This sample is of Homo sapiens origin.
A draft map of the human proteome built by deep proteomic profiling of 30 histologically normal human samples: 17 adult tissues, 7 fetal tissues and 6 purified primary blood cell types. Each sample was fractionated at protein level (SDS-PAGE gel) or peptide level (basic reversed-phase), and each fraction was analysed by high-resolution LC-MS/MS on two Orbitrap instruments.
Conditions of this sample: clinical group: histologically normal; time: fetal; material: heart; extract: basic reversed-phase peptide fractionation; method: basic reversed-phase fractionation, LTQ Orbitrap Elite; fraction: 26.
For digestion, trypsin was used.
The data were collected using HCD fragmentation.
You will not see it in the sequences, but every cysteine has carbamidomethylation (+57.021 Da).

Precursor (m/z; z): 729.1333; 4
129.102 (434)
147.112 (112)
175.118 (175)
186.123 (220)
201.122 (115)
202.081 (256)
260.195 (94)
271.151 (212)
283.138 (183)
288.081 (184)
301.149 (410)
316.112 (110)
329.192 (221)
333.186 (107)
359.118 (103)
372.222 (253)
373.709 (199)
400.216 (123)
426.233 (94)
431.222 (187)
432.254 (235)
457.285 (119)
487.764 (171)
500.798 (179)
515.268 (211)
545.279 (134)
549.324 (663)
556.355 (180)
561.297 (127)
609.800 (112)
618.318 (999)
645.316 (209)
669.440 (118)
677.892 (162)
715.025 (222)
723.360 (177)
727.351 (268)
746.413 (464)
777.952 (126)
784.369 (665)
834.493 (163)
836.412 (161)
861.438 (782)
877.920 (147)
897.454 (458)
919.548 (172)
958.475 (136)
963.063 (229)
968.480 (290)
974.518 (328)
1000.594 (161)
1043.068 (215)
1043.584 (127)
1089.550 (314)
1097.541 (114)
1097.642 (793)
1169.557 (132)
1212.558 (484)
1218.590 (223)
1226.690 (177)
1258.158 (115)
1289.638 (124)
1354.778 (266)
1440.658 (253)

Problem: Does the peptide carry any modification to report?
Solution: No, none.

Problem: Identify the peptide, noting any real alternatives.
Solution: VSNVAGDDACSGILTVKEPPSFLVKPGR - 99%

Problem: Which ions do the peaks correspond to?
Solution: y1 +R (175.118), y3 +PG (329.192), y4 +K (457.285), y5 +V (556.355), y5+++ (186.123), y6 +L (669.440), y9 +PSF (1000.594), y9++ (500.798), y10 +P (1097.642), y10++ (549.324), y11 +E (1226.690), y12 +K (1354.778), y12++ (677.892), y14++ +TV (777.952), y15++ +L (834.493), y17++ +GI (919.548), y18++ +S (963.063), y19++ +C (1043.068), b3 +VSN (301.149), b4 +V (400.216), b3-H2O (283.138), a4 (372.222), internal GDD (288.081), internal AGDD (359.118)